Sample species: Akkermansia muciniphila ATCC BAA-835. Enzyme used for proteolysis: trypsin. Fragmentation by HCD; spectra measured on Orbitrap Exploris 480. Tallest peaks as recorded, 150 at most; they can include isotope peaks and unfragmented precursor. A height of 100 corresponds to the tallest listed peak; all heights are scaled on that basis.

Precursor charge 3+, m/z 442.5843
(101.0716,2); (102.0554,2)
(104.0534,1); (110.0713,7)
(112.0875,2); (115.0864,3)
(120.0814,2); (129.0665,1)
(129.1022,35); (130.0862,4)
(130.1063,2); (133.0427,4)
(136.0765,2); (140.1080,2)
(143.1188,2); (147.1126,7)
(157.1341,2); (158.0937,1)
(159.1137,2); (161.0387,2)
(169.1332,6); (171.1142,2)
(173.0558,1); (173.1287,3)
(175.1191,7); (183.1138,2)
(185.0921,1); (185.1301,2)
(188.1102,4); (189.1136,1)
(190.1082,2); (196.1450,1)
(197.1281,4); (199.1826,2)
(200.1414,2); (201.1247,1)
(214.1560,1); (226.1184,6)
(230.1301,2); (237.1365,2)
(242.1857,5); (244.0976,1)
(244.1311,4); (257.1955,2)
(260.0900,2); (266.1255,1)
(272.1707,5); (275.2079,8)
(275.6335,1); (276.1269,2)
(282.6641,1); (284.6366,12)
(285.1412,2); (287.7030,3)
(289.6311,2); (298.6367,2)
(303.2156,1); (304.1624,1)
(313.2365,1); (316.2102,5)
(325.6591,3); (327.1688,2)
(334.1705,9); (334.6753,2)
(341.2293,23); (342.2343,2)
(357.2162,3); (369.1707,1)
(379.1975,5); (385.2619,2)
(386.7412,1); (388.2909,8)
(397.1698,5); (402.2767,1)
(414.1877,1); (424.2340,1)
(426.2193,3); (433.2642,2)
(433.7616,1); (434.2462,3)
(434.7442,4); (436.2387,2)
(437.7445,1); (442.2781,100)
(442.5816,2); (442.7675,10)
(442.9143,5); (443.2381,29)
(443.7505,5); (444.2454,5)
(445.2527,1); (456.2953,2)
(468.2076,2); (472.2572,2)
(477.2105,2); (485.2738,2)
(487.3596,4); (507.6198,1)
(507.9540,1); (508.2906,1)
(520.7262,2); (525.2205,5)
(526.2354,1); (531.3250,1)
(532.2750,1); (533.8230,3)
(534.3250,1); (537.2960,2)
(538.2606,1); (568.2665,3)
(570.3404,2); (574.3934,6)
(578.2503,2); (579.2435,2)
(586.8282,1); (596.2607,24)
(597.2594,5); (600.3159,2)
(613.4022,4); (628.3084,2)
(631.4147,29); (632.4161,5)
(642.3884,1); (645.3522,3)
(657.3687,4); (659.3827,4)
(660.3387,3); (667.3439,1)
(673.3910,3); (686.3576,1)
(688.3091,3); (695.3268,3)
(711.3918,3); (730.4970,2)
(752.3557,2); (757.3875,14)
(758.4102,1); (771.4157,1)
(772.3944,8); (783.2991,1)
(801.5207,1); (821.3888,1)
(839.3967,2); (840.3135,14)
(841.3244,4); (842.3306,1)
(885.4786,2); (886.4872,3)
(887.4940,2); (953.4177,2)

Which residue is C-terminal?
Lysine [K].

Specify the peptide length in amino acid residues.
Residues: 13.

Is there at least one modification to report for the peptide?
Nope.

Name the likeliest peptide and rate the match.
GCVHQAVGSVLKK
Estimated confidence: confident

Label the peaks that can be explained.
147.1126: y(1)
275.2079: y(2)
388.2909: y(3)
487.3596: y(4)
574.3934: y(5)
287.7030: y(5)^2
631.4147: y(6)
316.2102: y(6)^2
730.4970: y(7)
801.5207: y(8)
533.8230: y(10)^2
161.0387: b(2)
397.1698: b(4)
525.2205: b(5)
596.2607: b(6)
298.6367: b(6)^2
695.3268: b(7)
752.3557: b(8)
839.3967: b(9)
129.1022: y(1)-18
130.0862: y(1)-17
257.1955: y(2)-18
613.4022: y(6)-18
456.2953: y(9)-18^2
578.2503: b(6)-18
579.2435: b(6)-17
289.6311: b(6)-18^2
821.3888: b(9)-18
133.0427: a(2)
369.1707: a(4)
568.2665: a(6)
442.5816: parent^3
226.1184: int VGS-18
244.1311: int VGS
357.2162: int GSVL
101.0716: immonium Q
110.0713: immonium H
130.1063: y(1)-18 M+1
534.3250: y(10)^2 M+1
597.2594: b(6) M+1
632.4161: y(6) M+1

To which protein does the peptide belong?
Prephenate dehydrogenase (Amuc_0337, B2UMX0), residues 109 to 121.

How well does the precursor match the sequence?
Referenced to the computed m/z of 442.5835, the error is +1.9 ppm.

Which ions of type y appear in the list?
y1, y2, y3, y4, y5, y6, y7, y8 and y10.